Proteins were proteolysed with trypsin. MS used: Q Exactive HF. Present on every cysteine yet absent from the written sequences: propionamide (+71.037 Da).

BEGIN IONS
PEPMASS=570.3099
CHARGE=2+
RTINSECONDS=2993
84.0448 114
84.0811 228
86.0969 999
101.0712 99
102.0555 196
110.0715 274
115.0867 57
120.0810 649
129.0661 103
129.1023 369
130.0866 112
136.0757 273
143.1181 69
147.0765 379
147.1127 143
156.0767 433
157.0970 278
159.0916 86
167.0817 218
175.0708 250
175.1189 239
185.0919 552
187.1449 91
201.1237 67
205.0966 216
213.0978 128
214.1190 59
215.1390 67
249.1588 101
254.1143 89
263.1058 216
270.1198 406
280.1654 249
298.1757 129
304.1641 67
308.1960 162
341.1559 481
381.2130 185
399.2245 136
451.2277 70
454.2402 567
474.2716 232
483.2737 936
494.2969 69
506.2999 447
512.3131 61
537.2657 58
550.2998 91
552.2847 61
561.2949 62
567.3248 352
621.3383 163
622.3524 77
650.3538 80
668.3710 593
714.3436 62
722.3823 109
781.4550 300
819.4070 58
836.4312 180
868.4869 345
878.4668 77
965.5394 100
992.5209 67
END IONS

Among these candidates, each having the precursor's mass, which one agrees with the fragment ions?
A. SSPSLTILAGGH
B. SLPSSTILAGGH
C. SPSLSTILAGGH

A

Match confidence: 90%
Fragment ions:
86.0969,imm(L/I)
101.0712,internal-AG-CO
110.0715,imm(H)
129.0661,internal-AG
147.0765,a2+
156.0767,y1+
157.0970,internal-SP-CO
167.0817,internal-SP-H2O
175.0708,b2+
185.0919,internal-SP
187.1449,internal-LT-CO
201.1237,internal-SL
213.0978,y2+
215.1390,internal-LT
254.1143,b3-H2O+
270.1198,y3+
280.1654,internal-PSL-H2O
298.1757,internal-PSL
341.1559,y4+
399.2245,internal-PSLT
454.2402,y5+
474.2716,y10-H2O++
483.2737,y10++
561.2949,precursor-H2O++
567.3248,y6+
668.3710,y7+
781.4550,y8+
868.4869,y9+
965.5394,y10+